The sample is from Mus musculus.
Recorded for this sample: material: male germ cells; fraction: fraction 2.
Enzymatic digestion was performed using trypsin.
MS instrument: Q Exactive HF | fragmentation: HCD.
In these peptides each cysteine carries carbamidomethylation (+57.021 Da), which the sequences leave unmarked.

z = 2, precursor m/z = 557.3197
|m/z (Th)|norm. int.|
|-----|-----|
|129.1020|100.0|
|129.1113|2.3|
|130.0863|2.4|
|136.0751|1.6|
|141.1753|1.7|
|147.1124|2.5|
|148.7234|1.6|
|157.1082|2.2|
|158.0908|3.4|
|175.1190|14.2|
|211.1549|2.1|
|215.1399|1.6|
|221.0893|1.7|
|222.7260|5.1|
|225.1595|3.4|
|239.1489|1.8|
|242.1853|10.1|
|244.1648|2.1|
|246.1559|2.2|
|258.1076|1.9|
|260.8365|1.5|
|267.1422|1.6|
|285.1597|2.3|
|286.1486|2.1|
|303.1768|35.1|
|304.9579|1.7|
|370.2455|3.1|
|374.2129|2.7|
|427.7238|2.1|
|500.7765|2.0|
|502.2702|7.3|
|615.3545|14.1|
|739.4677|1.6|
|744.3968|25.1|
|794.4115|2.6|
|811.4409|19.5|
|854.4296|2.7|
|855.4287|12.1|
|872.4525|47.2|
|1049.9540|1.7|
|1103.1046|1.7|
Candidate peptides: {"LKQELQQAR": 0.99}
Mods: none | Error: -4.8 ppm | Bonds covered: 8 of 8 | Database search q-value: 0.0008 | Source protein: Lysine-specific demethylase 5A (Kdm5a, Q3UXZ9) | Residues whose order the peaks leave open: none
What each peak is: 129.1113 [imm R] | 157.1082 [y1-H2O] | 158.0908 [y1-NH3] | 175.1190 [y1] | 225.1595 [b2-NH3] | 242.1853 [b2] | 246.1559 [y2] | 258.1076 [int(QE)] | 370.2455 [b3] | 374.2129 [y3] | 427.7238 [y7-H2O²⁺] | 500.7765 [y8²⁺] | 502.2702 [y4] | 615.3545 [y5] | 744.3968 [y6] | 855.4287 [y7-NH3] | 872.4525 [y7]